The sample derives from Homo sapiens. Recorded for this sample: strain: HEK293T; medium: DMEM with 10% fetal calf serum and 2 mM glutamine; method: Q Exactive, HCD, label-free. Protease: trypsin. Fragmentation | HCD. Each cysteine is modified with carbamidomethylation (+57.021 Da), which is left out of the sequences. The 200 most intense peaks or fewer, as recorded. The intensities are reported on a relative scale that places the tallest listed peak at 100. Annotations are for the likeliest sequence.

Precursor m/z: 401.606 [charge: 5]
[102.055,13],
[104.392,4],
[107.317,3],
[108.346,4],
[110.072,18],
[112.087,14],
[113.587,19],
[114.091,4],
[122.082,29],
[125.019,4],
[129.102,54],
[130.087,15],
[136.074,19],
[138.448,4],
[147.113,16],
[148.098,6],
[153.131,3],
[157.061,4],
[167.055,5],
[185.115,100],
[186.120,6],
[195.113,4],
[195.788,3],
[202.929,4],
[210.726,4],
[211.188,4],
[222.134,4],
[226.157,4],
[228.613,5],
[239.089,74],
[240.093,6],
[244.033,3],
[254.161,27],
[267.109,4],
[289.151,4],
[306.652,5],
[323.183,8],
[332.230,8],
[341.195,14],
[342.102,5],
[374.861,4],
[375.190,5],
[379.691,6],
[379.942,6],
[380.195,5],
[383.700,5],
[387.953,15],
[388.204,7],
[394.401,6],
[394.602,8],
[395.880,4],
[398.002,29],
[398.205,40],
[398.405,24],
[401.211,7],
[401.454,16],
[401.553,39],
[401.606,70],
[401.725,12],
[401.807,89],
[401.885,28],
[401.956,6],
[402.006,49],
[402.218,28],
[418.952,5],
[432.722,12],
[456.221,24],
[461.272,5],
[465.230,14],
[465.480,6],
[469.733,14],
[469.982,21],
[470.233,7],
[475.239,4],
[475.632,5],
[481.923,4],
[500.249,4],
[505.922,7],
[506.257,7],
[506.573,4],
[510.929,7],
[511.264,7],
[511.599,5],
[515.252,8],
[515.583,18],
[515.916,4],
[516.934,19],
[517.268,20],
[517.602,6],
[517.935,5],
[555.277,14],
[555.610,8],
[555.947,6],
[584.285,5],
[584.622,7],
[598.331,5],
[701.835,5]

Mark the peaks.
102.055 (imm(E)), 110.072 (imm(H)), 112.087 (imm(R-NH3)), 129.102 (y1-H2O), 130.087 (y1-NH3), 147.113 (y1), 222.134 (y4-H2O++), 228.613 (b4++), 254.161 (b2), 323.183 (b3-H2O), 332.230 (y3), 341.195 (b3), 398.002 (parent-H2O^5), 398.205 (parent-NH3^5), 398.405 (parent-NH3^5 M+1), 401.606 (parent^5), 401.807 (parent^5 M+1), 402.006 (parent^5 M+2), 432.722 (y7++), 456.221 (b4), 461.272 (y4), 515.252 (b13+++), 516.934 (y13+++), 517.268 (y13+++ M+1), 517.602 (y13+++ M+2), 517.935 (y13+++ M+3), 555.277 (y14+++), 555.610 (y14+++ M+1), 555.947 (y14+++ M+2), 584.285 (y15+++), 584.622 (y15+++ M+1), 598.331 (y5)

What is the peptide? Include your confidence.
- RPSDSSRPKEHEHEGKK (confident)

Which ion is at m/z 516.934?
The ion at m/z 516.934 is y13+++, corresponding to the last 13 residues (SSRPKEHEHEGKK), charge 3+.

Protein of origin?
SNW domain-containing protein 1 (SNW1, Q13573), residues 516 to 532.